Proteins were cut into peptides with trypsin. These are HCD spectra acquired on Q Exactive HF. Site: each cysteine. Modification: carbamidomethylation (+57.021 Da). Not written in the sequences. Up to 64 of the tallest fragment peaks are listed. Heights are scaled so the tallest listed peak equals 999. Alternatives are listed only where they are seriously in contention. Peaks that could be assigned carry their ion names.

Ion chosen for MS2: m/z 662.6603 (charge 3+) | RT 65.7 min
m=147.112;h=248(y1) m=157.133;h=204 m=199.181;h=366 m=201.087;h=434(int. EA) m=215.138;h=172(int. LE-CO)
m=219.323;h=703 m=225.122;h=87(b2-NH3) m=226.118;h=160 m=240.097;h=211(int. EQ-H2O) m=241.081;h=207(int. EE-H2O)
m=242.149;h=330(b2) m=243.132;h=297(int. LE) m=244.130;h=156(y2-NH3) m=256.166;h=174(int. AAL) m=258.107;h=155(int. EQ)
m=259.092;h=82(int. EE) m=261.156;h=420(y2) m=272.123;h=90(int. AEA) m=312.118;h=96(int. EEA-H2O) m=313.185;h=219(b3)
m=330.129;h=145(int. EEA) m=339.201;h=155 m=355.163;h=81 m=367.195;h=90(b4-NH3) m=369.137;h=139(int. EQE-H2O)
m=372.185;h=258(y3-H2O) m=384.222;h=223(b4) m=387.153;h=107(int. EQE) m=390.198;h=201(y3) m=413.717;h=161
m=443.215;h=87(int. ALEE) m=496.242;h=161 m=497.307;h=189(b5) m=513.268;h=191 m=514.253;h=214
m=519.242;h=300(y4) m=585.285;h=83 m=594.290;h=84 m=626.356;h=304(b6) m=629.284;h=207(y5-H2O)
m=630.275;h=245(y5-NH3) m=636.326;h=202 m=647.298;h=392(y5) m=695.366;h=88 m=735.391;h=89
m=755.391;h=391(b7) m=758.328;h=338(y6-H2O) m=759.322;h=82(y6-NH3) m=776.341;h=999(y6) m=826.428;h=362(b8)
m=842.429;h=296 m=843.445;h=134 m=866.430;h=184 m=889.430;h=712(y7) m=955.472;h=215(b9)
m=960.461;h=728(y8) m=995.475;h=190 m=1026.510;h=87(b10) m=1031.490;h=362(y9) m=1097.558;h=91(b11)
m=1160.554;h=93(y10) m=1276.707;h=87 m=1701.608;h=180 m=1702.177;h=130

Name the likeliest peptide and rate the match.
LQAALEEAEAALEQEENK
Chance of being right: 0.99

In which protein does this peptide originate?
Myosin heavy chain, muscle (Mhc, P05661), residues 1539 to 1556 (other genes whose proteins hold it: 1).

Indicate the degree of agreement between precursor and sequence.
Computed m/z 662.6603, giving +0.1 ppm error.

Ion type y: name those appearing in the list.
y1, y2, y3, y4, y5, y6, y7, y8, y9 and y10.